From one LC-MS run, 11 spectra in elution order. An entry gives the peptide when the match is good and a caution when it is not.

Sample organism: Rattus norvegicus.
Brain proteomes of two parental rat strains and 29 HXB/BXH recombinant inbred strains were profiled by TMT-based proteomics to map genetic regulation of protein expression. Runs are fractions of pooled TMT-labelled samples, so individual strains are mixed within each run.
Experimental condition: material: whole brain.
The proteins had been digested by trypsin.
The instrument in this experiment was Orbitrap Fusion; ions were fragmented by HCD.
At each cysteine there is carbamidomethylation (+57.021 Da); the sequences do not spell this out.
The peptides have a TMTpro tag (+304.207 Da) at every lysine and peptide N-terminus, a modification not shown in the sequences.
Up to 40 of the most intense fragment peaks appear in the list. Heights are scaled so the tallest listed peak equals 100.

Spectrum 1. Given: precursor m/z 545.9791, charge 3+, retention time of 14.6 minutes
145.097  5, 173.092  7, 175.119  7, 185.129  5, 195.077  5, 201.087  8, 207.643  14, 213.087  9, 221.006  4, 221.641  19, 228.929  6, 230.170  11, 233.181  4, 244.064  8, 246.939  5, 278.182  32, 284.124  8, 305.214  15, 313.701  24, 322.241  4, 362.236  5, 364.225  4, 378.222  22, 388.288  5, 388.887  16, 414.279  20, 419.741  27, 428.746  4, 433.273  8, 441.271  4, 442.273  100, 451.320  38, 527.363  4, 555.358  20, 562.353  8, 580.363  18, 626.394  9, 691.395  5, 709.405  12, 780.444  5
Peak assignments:
- 451.320: y1 +K
- 580.363: y2 +E
- 709.405: y3 +E
- 780.444: y4 +A
- 442.273: b1 +H
- 221.641: b1²⁺
- 555.358: b2 +L
- 278.182: b2²⁺
- 626.394: b3 +A
- 313.701: b3²⁺
- 378.222: b4²⁺ +E
- 428.746: b5²⁺ +T
- 562.353: y2-H2O
- 691.395: y3-H2O
- 419.741: b5-H2O²⁺
- 414.279: a1
- 527.363: a2
- 145.097: internal TA-CO
- 173.092: internal TA
- 185.129: internal LA
- 201.087: internal AE
- 305.214: whole tag
Sequence: HLAETAEEK
Match probability: 0.99
PTMs: only the fixed ones
Matched intensity: 76%

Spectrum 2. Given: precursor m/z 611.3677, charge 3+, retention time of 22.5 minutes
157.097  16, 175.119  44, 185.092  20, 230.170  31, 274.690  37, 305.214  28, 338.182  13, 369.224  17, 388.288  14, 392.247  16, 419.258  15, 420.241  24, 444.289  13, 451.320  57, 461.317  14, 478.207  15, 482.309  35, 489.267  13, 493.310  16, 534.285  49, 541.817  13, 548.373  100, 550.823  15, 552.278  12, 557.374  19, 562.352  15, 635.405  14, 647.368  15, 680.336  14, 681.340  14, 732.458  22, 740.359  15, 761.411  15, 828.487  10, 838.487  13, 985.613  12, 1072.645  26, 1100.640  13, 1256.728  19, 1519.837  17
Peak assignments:
- 451.320: y1 +K
- 548.373: y2 +P
- 274.690: y2²⁺
- 635.405: y3 +S
- 732.458: y4 +P
- 461.317: b1 +R
- 1100.640: b8
- 550.823: b8²⁺
- 557.374: b2-NH3
- 828.487: b5-NH3
- 541.817: b8-H2O²⁺
- 1072.645: a8
- 305.214: whole tag
Sequence: RLPSSPASPSPK
Match probability: 0.90
PTMs: only the fixed ones
Matched intensity: 42%
From protein: Band 4.1-like protein 1 (Epb41l1, Q9WTP0)

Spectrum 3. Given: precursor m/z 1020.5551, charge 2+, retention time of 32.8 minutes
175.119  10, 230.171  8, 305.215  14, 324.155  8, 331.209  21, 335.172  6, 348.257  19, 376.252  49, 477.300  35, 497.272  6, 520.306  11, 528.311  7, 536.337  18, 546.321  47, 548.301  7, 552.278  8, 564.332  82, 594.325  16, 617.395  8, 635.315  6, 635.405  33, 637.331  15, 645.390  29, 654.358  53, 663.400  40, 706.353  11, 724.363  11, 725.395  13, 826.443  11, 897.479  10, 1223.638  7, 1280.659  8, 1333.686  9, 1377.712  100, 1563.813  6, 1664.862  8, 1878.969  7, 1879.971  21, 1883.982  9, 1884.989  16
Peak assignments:
- 175.119: y1 +R
- 331.209: y3 +VG
- 654.358: y6 +PPE
- 725.395: y7 +A
- 826.443: y8 +T
- 897.479: y9 +A
- 1223.638: y12 +PTQ
- 1280.659: y13 +G
- 1377.712: y14 +P
- 1563.813: y16 +SV
- 1664.862: y17 +T
- 376.252: b1 +A
- 477.300: b2 +T
- 564.332: b3 +S
- 663.400: b4 +V
- 637.331: y6-NH3
- 546.321: b3-H2O
- 645.390: b4-H2O
- 348.257: a1
- 536.337: a3
- 635.405: a4
- 324.155: internal PPE
- 552.278: internal PGPTQA
- 305.215: whole tag
Sequence: ATSVPGPTQATAPPEVGR
Match probability: 0.99
PTMs: only the fixed ones
Matched intensity: 80%
From protein: Protein bassoon (Bsn, O88778)

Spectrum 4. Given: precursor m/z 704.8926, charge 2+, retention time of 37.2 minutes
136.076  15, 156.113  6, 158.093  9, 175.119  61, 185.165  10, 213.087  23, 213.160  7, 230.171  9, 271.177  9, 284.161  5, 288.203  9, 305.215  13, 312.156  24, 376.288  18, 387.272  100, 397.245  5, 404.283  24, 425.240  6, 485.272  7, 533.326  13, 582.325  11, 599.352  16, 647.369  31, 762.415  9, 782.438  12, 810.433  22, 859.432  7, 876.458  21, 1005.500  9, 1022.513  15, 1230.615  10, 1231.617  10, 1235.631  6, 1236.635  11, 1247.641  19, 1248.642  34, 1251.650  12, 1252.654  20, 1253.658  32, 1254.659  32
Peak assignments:
- 175.119: y1 +R
- 288.203: y2 +I
- 387.272: y3 +V
- 599.352: y5 +PD
- 762.415: y6 +Y
- 876.458: y7 +N
- 1005.500: y8 +E
- 404.283: b1 +V
- 533.326: b2 +E
- 647.369: b3 +N
- 810.433: b4 +Y
- 1022.513: b6 +PD
- 158.093: y1-NH3
- 271.177: y2-NH3
- 485.272: y4-NH3
- 582.325: y5-NH3
- 859.432: y7-NH3
- 376.288: a1
- 782.438: a4
- 185.165: internal VI-CO
- 213.087: internal PD
- 213.160: internal VI
- 312.156: internal PDV
- 425.240: internal PDVI
- 136.076: imm(Y)
- 305.215: whole tag
Sequence: VENYPDVIR
Match probability: 0.99
PTMs: only the fixed ones
Matched intensity: 70%
From protein: Exportin 7 (Xpo7, F1LQM9)

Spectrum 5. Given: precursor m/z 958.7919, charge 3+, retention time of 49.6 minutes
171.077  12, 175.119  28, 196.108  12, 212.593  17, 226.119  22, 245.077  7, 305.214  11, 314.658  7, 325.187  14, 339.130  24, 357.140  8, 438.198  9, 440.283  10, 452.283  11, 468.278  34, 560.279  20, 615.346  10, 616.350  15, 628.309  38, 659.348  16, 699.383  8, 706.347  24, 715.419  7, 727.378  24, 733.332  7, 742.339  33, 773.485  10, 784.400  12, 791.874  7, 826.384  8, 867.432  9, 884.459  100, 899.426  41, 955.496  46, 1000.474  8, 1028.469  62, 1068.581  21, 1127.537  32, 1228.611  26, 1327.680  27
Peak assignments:
- 175.119: y1 +R
- 560.279: y5
- 659.348: y6 +V
- 884.459: y8 +PQ
- 955.496: y9 +A
- 1068.581: y10 +L
- 1228.611: y11 +C
- 1327.680: y12 +V
- 468.278: b1 +Y
- 628.309: b2 +C
- 727.378: b3 +V
- 784.400: b4 +G
- 899.426: b5 +D
- 1028.469: b6 +E
- 1127.537: b7 +V
- 867.432: y8-NH3
- 440.283: a1
- 699.383: a3
- 1000.474: a6
- 226.119: internal PQ
- 245.077: internal DE
- 325.187: internal PQV
- 305.214: whole tag
Sequence: YCVGDEVSM[Oxidation]ADVCLAPQVANAER
Match probability: 0.90
PTMs: oxidation on M9
Matched intensity: 73%
From protein: Maleylacetoacetate isomerase (Gstz1, P57113)

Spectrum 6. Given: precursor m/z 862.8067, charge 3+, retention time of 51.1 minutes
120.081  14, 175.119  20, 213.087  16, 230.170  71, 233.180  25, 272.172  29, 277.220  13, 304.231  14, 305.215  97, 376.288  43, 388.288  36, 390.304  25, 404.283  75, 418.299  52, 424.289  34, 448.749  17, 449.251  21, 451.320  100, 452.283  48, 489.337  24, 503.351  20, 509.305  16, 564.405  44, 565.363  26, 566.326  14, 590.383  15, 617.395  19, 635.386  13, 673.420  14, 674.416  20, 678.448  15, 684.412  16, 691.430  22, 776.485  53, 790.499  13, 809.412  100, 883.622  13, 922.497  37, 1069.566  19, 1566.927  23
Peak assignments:
- 451.320: y1 +K
- 883.622: y2 +K
- 635.386: y5²⁺ +EEQ
- 452.283: b1 +F
- 509.305: b2 +G
- 566.326: b3 +G
- 809.412: b5 +QD
- 922.497: b6 +I
- 1069.566: b7 +F
- 424.289: a1
- 120.081: imm(F)
- 305.215: whole tag
Sequence: FGGQDIFM[Oxidation]TEEQKK
Match probability: 0.99
PTMs: oxidation on M8
Matched intensity: 39%
Likely co-fragmented peptide: LATTVSAPDLK [z=2] - b2 489.337, y2 564.405, b3 590.383, b4 691.430, y4 776.485, b5 790.499

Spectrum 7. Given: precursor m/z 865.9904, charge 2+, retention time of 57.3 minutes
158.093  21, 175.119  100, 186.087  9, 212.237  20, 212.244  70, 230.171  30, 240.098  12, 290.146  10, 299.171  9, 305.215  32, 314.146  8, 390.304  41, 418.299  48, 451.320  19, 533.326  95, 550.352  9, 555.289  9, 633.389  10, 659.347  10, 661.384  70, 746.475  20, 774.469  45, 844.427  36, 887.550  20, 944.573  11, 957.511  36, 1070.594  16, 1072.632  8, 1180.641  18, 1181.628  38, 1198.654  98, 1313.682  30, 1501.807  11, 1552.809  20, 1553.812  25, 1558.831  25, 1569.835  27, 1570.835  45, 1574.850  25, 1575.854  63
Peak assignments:
- 175.119: y1 +R
- 290.146: y2 +D
- 659.347: y5 +QQL
- 844.427: y7 +GQ
- 957.511: y8 +L
- 1070.594: y9 +L
- 1198.654: y10 +Q
- 1313.682: y11 +D
- 418.299: b1 +L
- 533.326: b2 +D
- 661.384: b3 +Q
- 774.469: b4 +L
- 887.550: b5 +L
- 944.573: b6 +G
- 1072.632: b7 +Q
- 158.093: y1-NH3
- 1180.641: y10-H2O
- 1181.628: y10-NH3
- 390.304: a1
- 633.389: a3
- 746.475: a4
- 186.087: internal GQ
- 299.171: internal LGQ
- 314.146: internal GQQ
- 305.215: whole tag
Sequence: LDQLLGQQQLDR
Match probability: 0.50
Not ruled out: LDQILGQQQLDR [0.50]
The I/L forms fit the peaks equally well.

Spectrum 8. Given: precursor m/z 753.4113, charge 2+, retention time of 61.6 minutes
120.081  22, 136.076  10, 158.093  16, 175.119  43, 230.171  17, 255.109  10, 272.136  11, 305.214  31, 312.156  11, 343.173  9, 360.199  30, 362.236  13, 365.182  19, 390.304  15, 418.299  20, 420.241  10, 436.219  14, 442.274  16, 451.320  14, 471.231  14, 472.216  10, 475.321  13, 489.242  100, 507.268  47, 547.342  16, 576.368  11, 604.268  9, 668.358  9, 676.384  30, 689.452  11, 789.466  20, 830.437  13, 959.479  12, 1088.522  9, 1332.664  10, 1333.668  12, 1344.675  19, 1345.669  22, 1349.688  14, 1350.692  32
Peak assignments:
- 175.119: y1 +R
- 360.199: y3 +AN
- 489.242: y4 +E
- 604.268: y5 +D
- 830.437: y7 +IL
- 959.479: y8 +E
- 1088.522: y9 +E
- 418.299: b1 +L
- 547.342: b2 +E
- 676.384: b3 +E
- 789.466: b4 +I
- 158.093: y1-NH3
- 272.136: y2-NH3
- 343.173: y3-NH3
- 471.231: y4-H2O
- 472.216: y4-NH3
- 390.304: a1
- 305.214: whole tag
Sequence: LEEILDEANR
Match probability: 0.99
PTMs: only the fixed ones
Matched intensity: 53%
From protein: Proline/serine-rich coiled-coil protein 1 (Psrc1, Q3KR66)

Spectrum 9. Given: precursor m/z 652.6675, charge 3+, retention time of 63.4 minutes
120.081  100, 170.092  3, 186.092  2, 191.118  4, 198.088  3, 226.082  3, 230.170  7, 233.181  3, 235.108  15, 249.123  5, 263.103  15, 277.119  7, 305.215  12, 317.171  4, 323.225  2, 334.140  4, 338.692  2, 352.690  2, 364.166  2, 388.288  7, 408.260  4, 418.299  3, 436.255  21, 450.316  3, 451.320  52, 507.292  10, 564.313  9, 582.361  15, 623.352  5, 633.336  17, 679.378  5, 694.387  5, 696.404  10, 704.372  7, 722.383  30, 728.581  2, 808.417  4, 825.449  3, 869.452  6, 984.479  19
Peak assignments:
- 451.320: y1 +K
- 582.361: y2 +M
- 696.404: y3 +N
- 825.449: y4 +E
- 436.255: b1 +M
- 507.292: b2 +A
- 564.313: b3 +G
- 722.383: b5 +SA
- 869.452: b6 +F
- 984.479: b7 +D
- 679.378: y3-NH3
- 808.417: y4-NH3
- 633.336: b4-H2O
- 704.372: b5-H2O
- 408.260: a1
- 694.387: a5
- 235.108: internal FD-CO
- 249.123: internal FE-CO
- 263.103: internal FD
- 277.119: internal FE
- 334.140: internal AFD
- 120.081: imm(F)
- 305.215: whole tag
Sequence: MAGSAFDFENMK
Match probability: 0.99
PTMs: only the fixed ones
Matched intensity: 86%
From protein: Rab GDP dissociation inhibitor alpha (Gdi1, P50398)

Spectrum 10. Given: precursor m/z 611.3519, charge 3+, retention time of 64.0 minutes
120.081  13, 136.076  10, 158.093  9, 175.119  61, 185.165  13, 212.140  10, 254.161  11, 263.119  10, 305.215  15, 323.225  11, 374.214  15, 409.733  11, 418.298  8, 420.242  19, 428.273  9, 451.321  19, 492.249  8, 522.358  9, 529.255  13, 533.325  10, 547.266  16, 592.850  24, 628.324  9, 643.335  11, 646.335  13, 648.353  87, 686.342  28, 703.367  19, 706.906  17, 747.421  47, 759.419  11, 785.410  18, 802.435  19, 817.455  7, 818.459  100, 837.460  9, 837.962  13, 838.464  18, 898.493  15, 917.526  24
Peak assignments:
- 175.119: y1 +R
- 428.273: y3 +PR
- 703.367: y6 +GSM
- 802.435: y7 +V
- 592.850: y11²⁺
- 706.906: y13²⁺ +LD
- 420.242: b1 +D
- 533.325: b2 +L
- 648.353: b3 +D
- 747.421: b4 +V
- 818.459: b5 +A
- 917.526: b6 +V
- 158.093: y1-NH3
- 686.342: y6-NH3
- 785.410: y7-NH3
- 898.493: y8-NH3
- 254.161: internal PR
- 305.215: whole tag
Sequence: DLDVAVLVGSMPRR
Match probability: 0.99
PTMs: only the fixed ones
Matched intensity: 67%
From protein: Malate dehydrogenase, cytoplasmic (Mdh1, O88989)

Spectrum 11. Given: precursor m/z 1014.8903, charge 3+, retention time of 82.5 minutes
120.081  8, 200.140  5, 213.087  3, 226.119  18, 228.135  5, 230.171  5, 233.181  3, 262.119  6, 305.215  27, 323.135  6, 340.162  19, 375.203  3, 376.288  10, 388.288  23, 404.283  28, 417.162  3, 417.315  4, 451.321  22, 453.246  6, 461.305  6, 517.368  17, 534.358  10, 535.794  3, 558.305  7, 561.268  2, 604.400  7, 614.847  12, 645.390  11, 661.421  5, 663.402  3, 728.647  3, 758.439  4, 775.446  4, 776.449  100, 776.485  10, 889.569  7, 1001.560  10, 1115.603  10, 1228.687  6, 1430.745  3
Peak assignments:
- 451.321: y1 +K
- 404.283: b1 +V
- 517.368: b2 +L
- 604.400: b3 +S
- 661.421: b4 +G
- 776.449: b5 +D
- 1001.560: b7 +PQ
- 1115.603: b8 +N
- 1228.687: b9 +I
- 1430.745: b11 +SD
- 534.358: y2-CH4SO
- 663.402: y3-CH4SO
- 776.485: y4-CH4SO
- 889.569: y5-CH4SO
- 758.439: b5-H2O
- 376.288: a1
- 200.140: internal NI-CO
- 213.087: internal DP
- 226.119: internal PQ
- 228.135: internal NI
- 262.119: internal FN
- 340.162: internal PQN
- 375.203: internal FNL
- 417.162: internal SDVD
- 453.246: internal PQNI
- 120.081: imm(F)
- 305.215: whole tag
Sequence: VLSGDPQNISDVDAFNLLLEM[Oxidation]K
Match probability: 0.90
PTMs: oxidation on M21
Matched intensity: 80%
From protein: TraB domain containing (Trabd, A0ABK0M1Y9)